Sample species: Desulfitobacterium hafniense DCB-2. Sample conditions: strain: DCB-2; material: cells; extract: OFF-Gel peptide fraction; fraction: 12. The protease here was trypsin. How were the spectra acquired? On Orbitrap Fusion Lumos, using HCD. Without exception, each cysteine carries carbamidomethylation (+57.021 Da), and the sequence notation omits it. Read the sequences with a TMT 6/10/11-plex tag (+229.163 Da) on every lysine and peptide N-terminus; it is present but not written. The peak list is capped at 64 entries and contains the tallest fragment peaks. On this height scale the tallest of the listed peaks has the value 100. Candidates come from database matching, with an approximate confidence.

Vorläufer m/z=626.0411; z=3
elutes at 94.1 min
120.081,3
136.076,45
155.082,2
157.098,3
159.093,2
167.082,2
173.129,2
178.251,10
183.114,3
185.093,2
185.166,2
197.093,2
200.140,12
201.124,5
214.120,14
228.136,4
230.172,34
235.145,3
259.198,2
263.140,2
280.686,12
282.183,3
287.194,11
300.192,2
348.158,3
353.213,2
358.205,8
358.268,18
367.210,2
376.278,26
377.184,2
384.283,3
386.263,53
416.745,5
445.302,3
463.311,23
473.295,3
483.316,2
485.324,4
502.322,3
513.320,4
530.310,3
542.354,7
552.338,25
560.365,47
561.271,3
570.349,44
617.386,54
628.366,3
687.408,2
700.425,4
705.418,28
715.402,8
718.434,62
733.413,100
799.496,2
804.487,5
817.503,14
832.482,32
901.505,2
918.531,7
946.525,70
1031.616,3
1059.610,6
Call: GVPSYVNIVTGPSK (0.99)
Modifications: only the fixed ones; Elemental formula: C80[13C]8H144N18[15N]2O24; Calculated mass: 1875.0871 Da; Backbone bonds with an ion: 13 of 13; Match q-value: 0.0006; From protein: 4Fe-4S ferredoxin-type domain-containing protein (Dhaf_2910, B8FYL0); Residues: 261-274; Cleavage: one end was not made by the enzyme; Residues whose order the peaks leave open: none
Assignments:
136.076: immonium Y
155.082: GP internal
157.098: PS-CO internal
167.082: PS-H2O internal
173.129: VT-CO internal
183.114: VT-H2O internal
185.093: PS internal
200.140: NI-CO internal
201.124: VT internal
214.120: VN internal
228.136: NI internal
230.172: intact tag
235.145: YV-CO internal
259.198: a1+
263.140: YV internal
280.686: y3++
287.194: b1+
300.192: y4-H2O++
348.158: PSY internal
358.268: a2+
376.278: y1+
377.184: YVN internal
386.263: b2+
445.302: y2-H2O+
463.311: y2+
483.316: b3+
542.354: y3-H2O+
552.338: b4-H2O+
560.365: y3+
561.271: PSYVN internal
570.349: b4+
617.386: y4+
700.425: y5-H2O+
705.418: a5+
715.402: b5-H2O+
718.434: y5+
733.413: b5+
799.496: y6-H2O+
804.487: a6+
817.503: y6+
832.482: b6+
918.531: a7+
946.525: b7+
1031.616: a8+
1059.610: b8+